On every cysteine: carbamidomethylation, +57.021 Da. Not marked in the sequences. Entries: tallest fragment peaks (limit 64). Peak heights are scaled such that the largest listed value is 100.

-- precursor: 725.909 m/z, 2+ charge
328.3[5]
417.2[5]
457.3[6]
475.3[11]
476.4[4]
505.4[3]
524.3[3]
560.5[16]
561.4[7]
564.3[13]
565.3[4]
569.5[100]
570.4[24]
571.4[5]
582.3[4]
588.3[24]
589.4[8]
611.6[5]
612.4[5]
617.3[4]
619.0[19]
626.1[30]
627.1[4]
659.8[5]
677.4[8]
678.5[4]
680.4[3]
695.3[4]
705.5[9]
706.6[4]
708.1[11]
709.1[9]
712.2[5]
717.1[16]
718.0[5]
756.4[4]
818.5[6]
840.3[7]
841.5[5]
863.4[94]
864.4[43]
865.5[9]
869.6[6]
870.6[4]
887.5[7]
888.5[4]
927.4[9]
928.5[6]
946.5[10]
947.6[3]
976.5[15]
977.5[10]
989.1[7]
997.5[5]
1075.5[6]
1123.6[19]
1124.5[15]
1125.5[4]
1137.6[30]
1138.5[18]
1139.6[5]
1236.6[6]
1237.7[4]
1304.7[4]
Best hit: SLLPLSYIFQNR - 0.99
Formula: C68H107N17O18
Monoisotopic mass: 1449.7980 Da
Residues the ladder does not order: S1-L2, P4-L5, Q10-R12
Identified fragments:
| m/z | ion |
|---|---|
| 417.2 | y3 |
| 524.3 | b5 |
| 560.5 | y9-H2O²⁺ |
| 564.3 | y4 |
| 565.3 | y4 iso1 |
| 569.5 | y9²⁺ |
| 611.6 | b6 |
| 626.1 | y10²⁺ |
| 677.4 | y5 |
| 678.5 | y5 iso1 |
| 717.1 | parent-H2O²⁺ |
| 756.4 | b7-H2O |
| 840.3 | y6 |
| 869.6 | b8-H2O |
| 887.5 | b8 |
| 888.5 | b8 iso1 |
| 927.4 | y7 |
| 928.5 | y7 iso1 |
| 1137.6 | y9 |
| 1138.5 | y9 iso1 |

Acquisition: The sample derives from Magallana gigas. Enzyme: trypsin. MS2 resolution: low (0.5 m/z tolerance).